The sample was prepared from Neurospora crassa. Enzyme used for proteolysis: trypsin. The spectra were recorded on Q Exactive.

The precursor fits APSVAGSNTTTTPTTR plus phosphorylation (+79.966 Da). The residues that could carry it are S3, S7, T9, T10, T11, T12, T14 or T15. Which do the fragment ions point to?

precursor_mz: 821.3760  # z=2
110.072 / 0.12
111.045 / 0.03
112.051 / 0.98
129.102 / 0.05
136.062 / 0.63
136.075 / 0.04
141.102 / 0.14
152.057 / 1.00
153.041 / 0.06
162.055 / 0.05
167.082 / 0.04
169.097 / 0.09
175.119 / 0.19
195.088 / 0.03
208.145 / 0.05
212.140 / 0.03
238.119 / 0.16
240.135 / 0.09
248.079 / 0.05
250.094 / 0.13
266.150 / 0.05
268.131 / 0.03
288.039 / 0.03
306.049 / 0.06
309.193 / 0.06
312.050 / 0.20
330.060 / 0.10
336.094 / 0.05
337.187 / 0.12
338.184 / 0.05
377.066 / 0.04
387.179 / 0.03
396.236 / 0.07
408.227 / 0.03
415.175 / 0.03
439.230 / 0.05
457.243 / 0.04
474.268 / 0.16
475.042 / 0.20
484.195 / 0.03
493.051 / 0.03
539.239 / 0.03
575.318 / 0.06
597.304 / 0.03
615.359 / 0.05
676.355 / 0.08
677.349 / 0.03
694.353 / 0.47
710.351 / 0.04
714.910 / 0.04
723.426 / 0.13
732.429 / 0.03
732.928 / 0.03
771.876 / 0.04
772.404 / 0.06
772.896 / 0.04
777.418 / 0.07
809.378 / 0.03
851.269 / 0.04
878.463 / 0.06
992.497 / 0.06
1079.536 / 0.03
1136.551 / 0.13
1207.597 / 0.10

Position of the modification: S3. Written out: APS[Phospho]VAGSNTTTTPTTR. The observation of b3 at 336.094, y11 at 1136.551 and y12 at 1207.597 is consistent with S3 and inconsistent with S7. Modification at S3 explains y8 at 878.463, y11 at 1136.551 and y12 at 1207.597; modification at T9 does not. Evidence: y7 at 777.418, y11 at 1136.551 and y12 at 1207.597. Fits S3. Does not fit T10.

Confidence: very strong, 99%
Interpreted peaks:
ion	m/z
y1	175.119
y4	474.268
y5	575.318
y6	676.355
y7	777.418
y8	878.463
y9	992.497
y10	1079.536
y11	1136.551
y12	1207.597
b2	169.097
b3	336.094
y4-NH3	457.243
b3-H3PO4	238.119
b4-H3PO4	337.187
b5-H3PO4	408.227
a2	141.102
precursor-H3PO4++	772.404